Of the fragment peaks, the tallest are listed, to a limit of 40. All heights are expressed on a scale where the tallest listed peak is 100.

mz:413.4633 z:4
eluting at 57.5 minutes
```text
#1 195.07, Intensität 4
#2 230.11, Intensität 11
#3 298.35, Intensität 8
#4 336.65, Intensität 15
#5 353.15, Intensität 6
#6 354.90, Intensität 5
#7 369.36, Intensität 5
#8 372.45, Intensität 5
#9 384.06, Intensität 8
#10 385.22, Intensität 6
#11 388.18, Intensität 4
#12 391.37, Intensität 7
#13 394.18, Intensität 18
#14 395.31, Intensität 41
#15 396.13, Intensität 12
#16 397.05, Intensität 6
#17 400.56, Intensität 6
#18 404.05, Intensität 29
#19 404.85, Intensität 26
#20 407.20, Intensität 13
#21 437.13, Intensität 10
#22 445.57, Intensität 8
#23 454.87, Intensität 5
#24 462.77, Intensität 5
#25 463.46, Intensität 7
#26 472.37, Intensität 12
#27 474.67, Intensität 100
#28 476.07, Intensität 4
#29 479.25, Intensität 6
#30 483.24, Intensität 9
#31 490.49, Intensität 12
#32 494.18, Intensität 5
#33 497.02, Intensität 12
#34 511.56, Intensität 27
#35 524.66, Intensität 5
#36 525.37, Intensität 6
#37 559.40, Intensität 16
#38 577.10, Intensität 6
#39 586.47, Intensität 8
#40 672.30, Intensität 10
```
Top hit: TQIHDLEAALGMHSK, 99%
Modifications: none | Formula: C70H115N21O23S | Monoisotopic mass: 1649.8195 Da | Error: +2.8 ppm | Backbone bonds with an ion: 7 of 14
Labelled peaks: y13+++ 474.67, y5 559.40, y6++ 336.65, b9++ 490.49, y9++ 472.37, b2 230.11, y12+++ 437.13, y6 672.30, y11++ 586.47, y7++ 372.45, b8++ 454.87

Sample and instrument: Taxonomy: Magallana gigas. The sample: material: gill mitochondria. Digestion of the proteins employed trypsin. Fragmentation was carried out by CID. Fragment masses are of low resolution, good to about 0.5 m/z.